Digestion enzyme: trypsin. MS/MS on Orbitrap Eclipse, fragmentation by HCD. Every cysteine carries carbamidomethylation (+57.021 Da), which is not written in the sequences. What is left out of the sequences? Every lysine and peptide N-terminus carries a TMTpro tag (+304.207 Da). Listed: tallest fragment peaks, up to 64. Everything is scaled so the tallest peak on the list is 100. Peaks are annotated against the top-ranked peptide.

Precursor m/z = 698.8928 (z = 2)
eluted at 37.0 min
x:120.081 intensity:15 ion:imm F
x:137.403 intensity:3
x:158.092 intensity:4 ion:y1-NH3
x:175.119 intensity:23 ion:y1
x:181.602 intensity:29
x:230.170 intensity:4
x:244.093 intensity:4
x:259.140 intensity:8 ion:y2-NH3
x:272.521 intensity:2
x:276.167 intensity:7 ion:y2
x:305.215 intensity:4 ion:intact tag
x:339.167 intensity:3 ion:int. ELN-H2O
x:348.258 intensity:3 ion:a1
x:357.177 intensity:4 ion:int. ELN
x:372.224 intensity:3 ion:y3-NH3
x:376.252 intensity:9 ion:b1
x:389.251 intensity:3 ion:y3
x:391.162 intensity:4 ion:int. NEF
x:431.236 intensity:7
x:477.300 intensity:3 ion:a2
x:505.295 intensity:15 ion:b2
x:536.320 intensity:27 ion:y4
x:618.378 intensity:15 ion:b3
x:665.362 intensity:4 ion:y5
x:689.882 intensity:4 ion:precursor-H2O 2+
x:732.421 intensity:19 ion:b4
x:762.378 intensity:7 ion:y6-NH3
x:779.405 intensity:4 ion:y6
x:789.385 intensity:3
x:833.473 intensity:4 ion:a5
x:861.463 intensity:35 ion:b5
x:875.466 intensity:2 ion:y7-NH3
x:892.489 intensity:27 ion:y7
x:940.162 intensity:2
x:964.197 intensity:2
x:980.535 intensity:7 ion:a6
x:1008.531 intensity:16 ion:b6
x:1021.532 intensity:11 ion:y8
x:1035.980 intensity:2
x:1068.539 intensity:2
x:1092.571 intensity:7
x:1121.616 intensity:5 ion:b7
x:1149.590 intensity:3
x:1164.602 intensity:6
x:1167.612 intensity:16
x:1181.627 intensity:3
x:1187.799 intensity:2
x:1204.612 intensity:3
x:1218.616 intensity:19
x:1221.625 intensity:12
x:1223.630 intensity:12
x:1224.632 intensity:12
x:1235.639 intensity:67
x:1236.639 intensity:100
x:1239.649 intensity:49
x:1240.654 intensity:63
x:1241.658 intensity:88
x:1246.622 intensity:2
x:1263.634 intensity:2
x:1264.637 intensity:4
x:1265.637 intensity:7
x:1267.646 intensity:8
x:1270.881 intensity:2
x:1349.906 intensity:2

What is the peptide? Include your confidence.
AELNEFLTR
Match probability: 0.99

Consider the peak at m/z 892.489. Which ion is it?
At m/z 892.489: y7, corresponding to the last 7 residues (LNEFLTR), charge 1+.

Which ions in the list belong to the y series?
y1, y2, y3, y4, y5, y6, y7 and y8.

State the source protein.
Small ribosomal subunit protein uS3 (Rps3, P62908), residues 19 to 27.

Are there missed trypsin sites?
The peptide contains none.